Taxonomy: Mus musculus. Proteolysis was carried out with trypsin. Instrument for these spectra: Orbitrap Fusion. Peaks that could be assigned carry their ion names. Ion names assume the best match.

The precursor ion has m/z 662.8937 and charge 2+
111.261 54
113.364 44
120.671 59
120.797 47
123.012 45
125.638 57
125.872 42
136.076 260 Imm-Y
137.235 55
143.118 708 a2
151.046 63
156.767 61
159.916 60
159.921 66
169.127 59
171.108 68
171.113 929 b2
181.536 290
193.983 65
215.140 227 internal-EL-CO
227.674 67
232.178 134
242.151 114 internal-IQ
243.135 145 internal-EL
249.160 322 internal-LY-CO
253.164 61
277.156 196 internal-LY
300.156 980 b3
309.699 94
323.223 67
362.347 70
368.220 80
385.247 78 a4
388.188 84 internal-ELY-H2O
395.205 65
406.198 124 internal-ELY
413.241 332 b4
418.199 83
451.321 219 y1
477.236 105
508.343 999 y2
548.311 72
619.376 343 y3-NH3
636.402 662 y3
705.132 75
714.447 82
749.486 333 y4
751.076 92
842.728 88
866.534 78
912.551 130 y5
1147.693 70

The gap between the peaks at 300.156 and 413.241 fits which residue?
The residue matching the gap of 113.085 is leucine or isoleucine (L/I), residue mass 113.084.

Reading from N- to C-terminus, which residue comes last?
Lysine (K).

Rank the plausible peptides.
AVELYIQGK(+304.21) - secure, 99%

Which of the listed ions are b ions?
b2, b3 and b4.

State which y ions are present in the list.
y1, y2, y3, y4 and y5.